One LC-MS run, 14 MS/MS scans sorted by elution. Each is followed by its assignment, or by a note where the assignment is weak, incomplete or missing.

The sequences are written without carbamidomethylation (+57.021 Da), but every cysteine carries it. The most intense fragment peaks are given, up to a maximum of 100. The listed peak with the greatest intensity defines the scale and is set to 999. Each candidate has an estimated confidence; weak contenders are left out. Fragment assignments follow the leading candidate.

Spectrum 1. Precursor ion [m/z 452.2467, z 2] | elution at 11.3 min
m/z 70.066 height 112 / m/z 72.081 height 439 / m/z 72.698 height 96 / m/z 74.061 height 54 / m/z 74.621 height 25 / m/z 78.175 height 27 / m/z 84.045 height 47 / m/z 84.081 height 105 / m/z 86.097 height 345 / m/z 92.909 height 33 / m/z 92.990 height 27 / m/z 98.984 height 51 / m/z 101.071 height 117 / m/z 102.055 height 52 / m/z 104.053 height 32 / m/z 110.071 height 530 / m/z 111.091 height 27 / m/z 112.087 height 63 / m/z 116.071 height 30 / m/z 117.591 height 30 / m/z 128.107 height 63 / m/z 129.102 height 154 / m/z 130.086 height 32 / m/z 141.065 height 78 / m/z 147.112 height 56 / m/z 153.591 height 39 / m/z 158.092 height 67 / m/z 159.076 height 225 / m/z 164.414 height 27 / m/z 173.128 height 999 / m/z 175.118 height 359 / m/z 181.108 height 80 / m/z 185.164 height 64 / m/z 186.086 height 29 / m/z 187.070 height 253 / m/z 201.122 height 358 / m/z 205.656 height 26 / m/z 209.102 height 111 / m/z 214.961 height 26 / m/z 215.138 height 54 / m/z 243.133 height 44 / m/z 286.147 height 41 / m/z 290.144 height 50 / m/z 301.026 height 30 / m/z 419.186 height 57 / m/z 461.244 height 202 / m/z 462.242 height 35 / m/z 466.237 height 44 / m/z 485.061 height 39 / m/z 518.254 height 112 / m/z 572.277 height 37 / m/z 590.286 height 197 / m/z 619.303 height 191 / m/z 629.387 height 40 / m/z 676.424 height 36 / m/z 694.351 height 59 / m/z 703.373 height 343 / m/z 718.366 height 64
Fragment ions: [(72.08, "imm(V)"), (74.06, "a1"), (84.05, "imm(E-H2O)"), (86.10, "imm(L/I)"), (101.07, "imm(Q)"), (102.06, "imm(E)"), (112.09, "imm(R-NH3)"), (141.07, "int. SA-H2O"), (158.09, "y1-NH3"), (159.08, "int. SA"), (173.13, "a2"), (175.12, "y1"), (201.12, "b2"), (215.14, "int. IE-CO"), (243.13, "int. IE"), (286.15, "y2-NH3"), (461.24, "y4"), (572.28, "y5-H2O"), (590.29, "y5"), (703.37, "y6")]
Assignment: TVIESAQR 0.95
Probable second peptide in the scan: GEVTVEDR [z=2] - b2 187.07, y2 290.14, y3 419.19, y4 518.25, y5 619.30, y6 718.37

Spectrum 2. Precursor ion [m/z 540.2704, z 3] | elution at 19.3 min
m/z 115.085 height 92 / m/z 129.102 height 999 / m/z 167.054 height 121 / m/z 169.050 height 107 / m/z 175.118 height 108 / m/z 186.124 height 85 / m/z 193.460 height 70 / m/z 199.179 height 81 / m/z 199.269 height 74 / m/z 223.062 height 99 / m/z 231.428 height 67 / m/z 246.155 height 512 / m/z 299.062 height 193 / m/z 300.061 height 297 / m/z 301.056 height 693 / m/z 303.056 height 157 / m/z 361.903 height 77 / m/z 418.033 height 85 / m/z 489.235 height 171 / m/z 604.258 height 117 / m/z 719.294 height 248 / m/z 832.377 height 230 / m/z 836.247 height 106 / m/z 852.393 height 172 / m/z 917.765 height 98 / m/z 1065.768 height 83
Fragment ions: [(175.12, "y1"), (246.16, "y2"), (489.24, "y5"), (604.26, "y6"), (719.29, "y7"), (832.38, "y8")]
Assignment: TGKGDSLKLDDGADAR 0.90

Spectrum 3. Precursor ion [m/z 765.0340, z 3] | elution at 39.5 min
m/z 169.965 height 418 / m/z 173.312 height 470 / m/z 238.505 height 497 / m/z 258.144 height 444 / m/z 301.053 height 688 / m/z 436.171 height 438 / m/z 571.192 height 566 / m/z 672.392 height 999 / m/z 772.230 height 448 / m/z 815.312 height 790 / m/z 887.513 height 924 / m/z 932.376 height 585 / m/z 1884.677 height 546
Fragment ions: [(258.14, "y2-H2O"), (571.19, "b5"), (672.39, "y6"), (815.31, "b7-H2O"), (887.51, "y8"), (932.38, "b8")]
Assignment: ESGCHYVVNCTVSKPSLVEK 0.60

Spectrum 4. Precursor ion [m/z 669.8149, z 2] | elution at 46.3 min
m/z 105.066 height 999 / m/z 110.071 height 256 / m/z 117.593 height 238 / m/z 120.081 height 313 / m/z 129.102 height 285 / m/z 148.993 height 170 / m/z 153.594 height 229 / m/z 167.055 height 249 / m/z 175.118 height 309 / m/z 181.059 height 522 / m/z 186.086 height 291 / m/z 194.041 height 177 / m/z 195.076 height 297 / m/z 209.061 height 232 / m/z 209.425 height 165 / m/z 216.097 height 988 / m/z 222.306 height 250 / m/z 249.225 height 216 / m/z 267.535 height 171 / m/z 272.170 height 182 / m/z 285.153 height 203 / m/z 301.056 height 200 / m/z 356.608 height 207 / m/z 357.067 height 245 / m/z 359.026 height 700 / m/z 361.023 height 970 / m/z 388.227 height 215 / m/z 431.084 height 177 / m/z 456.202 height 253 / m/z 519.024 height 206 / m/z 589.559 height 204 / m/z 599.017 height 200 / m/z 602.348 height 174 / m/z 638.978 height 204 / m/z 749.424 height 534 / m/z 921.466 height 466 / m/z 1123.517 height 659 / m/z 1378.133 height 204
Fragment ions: [(120.08, "imm(F)"), (175.12, "y1"), (216.10, "b2"), (388.23, "y3"), (602.35, "y5"), (749.42, "y6"), (921.47, "y8"), (1123.52, "y10")]
Assignment: SQSDGDFTLNVR 0.90

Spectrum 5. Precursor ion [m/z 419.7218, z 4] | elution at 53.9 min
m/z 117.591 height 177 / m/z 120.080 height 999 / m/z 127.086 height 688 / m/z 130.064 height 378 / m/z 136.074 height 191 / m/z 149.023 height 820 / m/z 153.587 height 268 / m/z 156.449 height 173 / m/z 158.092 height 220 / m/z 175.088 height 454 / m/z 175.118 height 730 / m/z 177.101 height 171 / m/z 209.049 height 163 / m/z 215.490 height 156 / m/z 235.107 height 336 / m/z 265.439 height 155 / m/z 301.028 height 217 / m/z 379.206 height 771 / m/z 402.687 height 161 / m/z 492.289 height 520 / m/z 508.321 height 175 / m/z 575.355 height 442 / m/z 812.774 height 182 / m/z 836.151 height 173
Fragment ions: [(120.08, "imm(F)"), (158.09, "y1-NH3"), (175.09, "a2"), (175.12, "y1"), (235.11, "int. SF"), (379.21, "y3"), (492.29, "y4")]
Assignment: AMGSHKPSFQLLGFR 0.60

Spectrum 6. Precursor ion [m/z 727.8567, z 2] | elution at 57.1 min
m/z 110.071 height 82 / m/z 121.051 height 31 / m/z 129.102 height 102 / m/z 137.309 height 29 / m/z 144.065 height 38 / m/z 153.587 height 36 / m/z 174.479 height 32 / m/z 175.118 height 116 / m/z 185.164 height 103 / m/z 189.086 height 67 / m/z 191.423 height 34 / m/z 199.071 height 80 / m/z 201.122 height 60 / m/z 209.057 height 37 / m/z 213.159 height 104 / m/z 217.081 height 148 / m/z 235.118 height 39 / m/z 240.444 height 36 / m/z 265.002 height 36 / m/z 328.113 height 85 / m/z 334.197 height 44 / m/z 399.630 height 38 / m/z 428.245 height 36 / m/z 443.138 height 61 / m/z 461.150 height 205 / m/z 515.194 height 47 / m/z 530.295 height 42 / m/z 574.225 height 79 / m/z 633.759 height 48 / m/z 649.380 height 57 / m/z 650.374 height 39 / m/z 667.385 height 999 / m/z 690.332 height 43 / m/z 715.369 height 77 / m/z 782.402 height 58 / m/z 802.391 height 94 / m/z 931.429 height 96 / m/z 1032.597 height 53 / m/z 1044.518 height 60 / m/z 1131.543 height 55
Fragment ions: [(175.12, "y1"), (185.16, "int. LV-CO"), (189.09, "a2"), (199.07, "b2-H2O"), (213.16, "int. LV"), (217.08, "b2"), (328.11, "b3-H2O"), (334.20, "y7++"), (443.14, "b4-H2O"), (461.15, "b4"), (667.39, "y7")]
Assignment: DTEDLVDPPGGLAR 0.90

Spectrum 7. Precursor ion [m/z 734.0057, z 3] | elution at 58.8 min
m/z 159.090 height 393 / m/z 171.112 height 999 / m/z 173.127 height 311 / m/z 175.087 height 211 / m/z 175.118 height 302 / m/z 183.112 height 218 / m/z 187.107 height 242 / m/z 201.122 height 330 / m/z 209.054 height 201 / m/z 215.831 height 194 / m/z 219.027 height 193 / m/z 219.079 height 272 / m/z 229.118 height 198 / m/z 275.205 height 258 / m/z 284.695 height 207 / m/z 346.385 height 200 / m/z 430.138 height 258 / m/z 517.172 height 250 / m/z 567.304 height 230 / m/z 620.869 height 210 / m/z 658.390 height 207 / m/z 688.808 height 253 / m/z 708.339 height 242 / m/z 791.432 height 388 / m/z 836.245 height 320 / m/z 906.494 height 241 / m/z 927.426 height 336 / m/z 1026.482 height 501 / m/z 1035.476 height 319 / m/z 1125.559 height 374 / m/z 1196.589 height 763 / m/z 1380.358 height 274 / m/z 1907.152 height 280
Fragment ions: [(171.11, "b2"), (275.21, "y2"), (430.14, "int. PDGC"), (567.30, "y4"), (927.43, "y7"), (1026.48, "y8"), (1125.56, "y9"), (1196.59, "y10")]
Assignment: VAMSPDGCSVAVVNDMYEKK 0.90

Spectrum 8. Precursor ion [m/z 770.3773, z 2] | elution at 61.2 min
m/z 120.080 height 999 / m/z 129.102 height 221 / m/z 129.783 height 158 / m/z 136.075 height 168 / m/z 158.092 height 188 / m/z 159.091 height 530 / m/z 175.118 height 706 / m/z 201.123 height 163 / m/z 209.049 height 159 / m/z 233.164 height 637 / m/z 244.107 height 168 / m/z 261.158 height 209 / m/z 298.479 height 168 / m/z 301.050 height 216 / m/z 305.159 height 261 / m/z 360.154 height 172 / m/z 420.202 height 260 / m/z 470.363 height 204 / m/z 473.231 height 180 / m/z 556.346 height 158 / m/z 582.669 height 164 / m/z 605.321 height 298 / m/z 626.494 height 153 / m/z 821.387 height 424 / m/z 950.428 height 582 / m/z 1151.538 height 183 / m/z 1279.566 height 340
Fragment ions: [(120.08, "imm(F)"), (158.09, "y1-NH3"), (175.12, "y1"), (201.12, "int. TV"), (233.16, "a2"), (261.16, "b2"), (473.23, "b4-H2O"), (605.32, "y5"), (821.39, "y7"), (950.43, "y8")]
Assignment: LFETVESESETLR 0.90

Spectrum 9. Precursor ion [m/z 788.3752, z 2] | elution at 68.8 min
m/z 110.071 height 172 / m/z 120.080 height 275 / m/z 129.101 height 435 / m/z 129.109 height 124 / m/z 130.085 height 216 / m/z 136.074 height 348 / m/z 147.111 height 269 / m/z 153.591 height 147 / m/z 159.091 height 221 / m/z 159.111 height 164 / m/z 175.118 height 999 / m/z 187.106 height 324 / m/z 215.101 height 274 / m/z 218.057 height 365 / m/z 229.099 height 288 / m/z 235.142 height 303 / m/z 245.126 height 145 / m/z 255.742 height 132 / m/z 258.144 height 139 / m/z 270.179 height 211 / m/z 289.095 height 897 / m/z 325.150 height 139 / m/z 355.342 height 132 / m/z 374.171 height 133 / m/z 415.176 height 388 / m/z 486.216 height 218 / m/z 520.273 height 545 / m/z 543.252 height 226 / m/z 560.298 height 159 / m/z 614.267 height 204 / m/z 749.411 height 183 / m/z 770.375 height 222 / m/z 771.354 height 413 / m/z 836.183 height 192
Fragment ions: [(120.08, "imm(F)"), (129.10, "y1-H2O"), (130.09, "y1-NH3"), (136.07, "imm(Y)"), (147.11, "y1"), (218.06, "b2"), (258.14, "y2-H2O"), (289.10, "b3"), (374.17, "int. PFE"), (520.27, "y4"), (749.41, "y6")]
Assignment: CGAFDYITKPFEK 0.90

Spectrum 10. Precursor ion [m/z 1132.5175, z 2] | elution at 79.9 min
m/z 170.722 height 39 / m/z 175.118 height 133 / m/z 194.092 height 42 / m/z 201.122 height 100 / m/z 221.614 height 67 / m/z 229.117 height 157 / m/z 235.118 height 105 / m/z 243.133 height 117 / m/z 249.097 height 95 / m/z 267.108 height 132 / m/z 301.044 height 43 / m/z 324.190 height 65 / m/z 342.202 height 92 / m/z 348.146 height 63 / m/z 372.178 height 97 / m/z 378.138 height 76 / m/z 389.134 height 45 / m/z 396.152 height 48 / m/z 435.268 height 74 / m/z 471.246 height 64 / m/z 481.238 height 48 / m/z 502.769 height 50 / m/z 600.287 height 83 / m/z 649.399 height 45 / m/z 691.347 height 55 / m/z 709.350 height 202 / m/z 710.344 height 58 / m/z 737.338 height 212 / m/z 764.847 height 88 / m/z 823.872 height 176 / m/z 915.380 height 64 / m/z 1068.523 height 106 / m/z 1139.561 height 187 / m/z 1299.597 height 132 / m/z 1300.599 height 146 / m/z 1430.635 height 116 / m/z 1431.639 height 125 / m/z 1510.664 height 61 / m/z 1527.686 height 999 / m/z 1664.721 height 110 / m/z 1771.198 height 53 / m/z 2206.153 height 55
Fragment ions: [(175.12, "y1"), (201.12, "a2"), (229.12, "b2"), (235.12, "int. HP"), (243.13, "int. LE"), (249.10, "int. EH-H2O"), (267.11, "int. EH"), (324.19, "b3-H2O"), (342.20, "b3"), (378.14, "int. EEH-H2O"), (396.15, "int. EEH"), (435.27, "y3"), (471.25, "b4"), (600.29, "b5"), (649.40, "y5"), (709.35, "a6"), (737.34, "b6"), (823.87, "y14-H2O++"), (915.38, "b16++"), (1068.52, "y9"), (1139.56, "y10"), (1299.60, "y11"), (1300.60, "y11 isotope"), (1430.64, "y12"), (1431.64, "y12 isotope"), (1510.66, "y13-NH3"), (1527.69, "y13"), (1664.72, "y14")]
Assignment: EVLEEHPMCAGCAMTLFIR 0.99

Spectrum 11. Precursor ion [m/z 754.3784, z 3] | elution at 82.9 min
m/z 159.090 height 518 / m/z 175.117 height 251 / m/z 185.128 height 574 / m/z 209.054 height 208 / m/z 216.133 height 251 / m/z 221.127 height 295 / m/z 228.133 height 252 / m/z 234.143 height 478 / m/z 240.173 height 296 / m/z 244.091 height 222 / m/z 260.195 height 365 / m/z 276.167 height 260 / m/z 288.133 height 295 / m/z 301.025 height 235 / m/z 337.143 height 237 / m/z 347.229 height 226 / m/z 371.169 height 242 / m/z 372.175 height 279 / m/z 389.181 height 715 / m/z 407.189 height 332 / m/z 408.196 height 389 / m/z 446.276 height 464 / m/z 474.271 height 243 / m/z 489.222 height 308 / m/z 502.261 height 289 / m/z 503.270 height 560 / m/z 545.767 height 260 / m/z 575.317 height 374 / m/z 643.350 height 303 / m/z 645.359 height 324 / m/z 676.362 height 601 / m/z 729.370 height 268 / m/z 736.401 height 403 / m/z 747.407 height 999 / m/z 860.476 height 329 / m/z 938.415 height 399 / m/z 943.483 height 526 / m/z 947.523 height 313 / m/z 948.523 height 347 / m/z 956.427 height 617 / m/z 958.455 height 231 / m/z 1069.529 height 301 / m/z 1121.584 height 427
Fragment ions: [(159.09, "imm(W)"), (185.13, "int. AI"), (260.20, "y2"), (276.17, "b2"), (371.17, "b6++"), (446.28, "y3"), (474.27, "y8++"), (575.32, "y4"), (676.36, "y5"), (747.41, "y6"), (860.48, "y7"), (938.42, "b9-H2O"), (947.52, "y8"), (948.52, "y8 isotope"), (956.43, "b9"), (1069.53, "b10"), (1121.58, "y10")]
Assignment: FKTFGCGSAIASSSLATEWLK 0.99

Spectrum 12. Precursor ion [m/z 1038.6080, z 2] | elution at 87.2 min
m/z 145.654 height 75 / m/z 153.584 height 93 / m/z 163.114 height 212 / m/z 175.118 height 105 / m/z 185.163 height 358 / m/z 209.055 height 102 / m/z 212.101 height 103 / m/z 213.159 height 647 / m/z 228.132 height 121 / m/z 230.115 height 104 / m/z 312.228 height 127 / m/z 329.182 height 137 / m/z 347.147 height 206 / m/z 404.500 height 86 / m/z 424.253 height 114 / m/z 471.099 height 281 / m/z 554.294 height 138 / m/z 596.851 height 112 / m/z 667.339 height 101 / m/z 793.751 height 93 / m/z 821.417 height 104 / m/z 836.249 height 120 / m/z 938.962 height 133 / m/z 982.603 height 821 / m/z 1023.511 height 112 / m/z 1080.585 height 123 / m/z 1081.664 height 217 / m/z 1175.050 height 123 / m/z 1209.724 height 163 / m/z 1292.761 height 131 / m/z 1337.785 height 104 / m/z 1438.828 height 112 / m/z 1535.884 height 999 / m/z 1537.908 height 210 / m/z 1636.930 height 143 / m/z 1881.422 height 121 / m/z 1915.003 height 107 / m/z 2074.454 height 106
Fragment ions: [(175.12, "y1"), (185.16, "a2"), (212.10, "int. QT-H2O"), (213.16, "b2"), (228.13, "int. VQ"), (230.12, "int. QT"), (312.23, "b3"), (329.18, "int. VQT"), (554.29, "int. PTGAQV"), (596.85, "y11-NH3++"), (982.60, "y9"), (1081.66, "y10"), (1209.72, "y11"), (1337.79, "y13"), (1438.83, "y14"), (1535.88, "y15"), (1636.93, "y16")]
Assignment: VLVQTPTGAQVPLAQLATLR 0.99

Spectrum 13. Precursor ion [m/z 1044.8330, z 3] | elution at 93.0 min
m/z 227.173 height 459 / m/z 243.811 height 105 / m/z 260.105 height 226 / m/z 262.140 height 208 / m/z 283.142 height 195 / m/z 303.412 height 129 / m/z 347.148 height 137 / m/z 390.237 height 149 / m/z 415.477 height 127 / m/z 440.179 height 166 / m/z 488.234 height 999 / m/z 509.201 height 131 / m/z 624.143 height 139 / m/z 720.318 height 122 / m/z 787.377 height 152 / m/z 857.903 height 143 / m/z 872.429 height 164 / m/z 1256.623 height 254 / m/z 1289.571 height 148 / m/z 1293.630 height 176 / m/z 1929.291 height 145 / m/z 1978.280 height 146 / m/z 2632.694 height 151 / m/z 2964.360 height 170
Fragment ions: [(227.17, "b2"), (260.11, "int. VC"), (262.14, "y2"), (390.24, "b3"), (440.18, "int. YFE"), (488.23, "y4"), (872.43, "y16++"), (1289.57, "y23-H2O++")]
Assignment: ILYFESYVCVDPGSTDLSEKELVPEDK 0.60

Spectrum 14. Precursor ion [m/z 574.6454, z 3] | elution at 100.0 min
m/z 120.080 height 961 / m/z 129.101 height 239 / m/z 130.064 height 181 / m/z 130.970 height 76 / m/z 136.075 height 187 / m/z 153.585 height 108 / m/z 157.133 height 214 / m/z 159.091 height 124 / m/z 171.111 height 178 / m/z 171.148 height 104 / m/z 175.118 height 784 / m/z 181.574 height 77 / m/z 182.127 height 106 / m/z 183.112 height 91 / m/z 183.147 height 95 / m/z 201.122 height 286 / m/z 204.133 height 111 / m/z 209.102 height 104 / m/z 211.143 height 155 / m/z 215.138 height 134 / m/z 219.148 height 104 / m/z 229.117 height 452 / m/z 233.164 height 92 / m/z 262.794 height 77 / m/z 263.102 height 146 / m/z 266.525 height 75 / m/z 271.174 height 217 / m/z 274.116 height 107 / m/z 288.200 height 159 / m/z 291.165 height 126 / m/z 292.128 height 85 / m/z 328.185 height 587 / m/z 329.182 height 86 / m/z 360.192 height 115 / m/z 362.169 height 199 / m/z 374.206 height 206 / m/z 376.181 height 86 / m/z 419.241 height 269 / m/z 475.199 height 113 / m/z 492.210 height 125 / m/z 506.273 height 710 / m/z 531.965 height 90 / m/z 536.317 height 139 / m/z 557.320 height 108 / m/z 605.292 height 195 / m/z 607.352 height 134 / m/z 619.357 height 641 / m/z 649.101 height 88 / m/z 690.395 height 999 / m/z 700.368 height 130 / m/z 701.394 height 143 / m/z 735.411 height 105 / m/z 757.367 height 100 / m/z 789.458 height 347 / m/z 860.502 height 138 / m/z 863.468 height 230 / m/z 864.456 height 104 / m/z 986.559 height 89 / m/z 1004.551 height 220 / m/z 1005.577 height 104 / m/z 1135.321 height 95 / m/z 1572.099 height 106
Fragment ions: [(120.08, "imm(F)"), (171.11, "int. LG"), (175.12, "y1"), (183.11, "int. LS-H2O"), (201.12, "int. LS"), (271.17, "y2-NH3"), (274.12, "b3-H2O"), (288.20, "y2"), (292.13, "b3"), (329.18, "int. LGSA"), (419.24, "y3"), (492.21, "b5"), (506.27, "y4"), (605.29, "b6"), (607.35, "y12-NH3++"), (619.36, "y5"), (690.40, "y6"), (700.37, "b7-H2O"), (789.46, "y7"), (860.50, "y8"), (1004.55, "y10")]
Assignment: FGSEALLGSAVALSMIR 0.99

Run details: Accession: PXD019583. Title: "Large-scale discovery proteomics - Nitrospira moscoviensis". Species sampled: Nitrospira moscoviensis. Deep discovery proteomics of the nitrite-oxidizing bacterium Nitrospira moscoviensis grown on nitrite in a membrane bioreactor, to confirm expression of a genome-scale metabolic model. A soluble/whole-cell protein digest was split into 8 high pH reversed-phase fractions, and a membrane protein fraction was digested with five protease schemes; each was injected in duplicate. The peptides come from proteins digested with trypsin. Spectra were acquired on Q Exactive.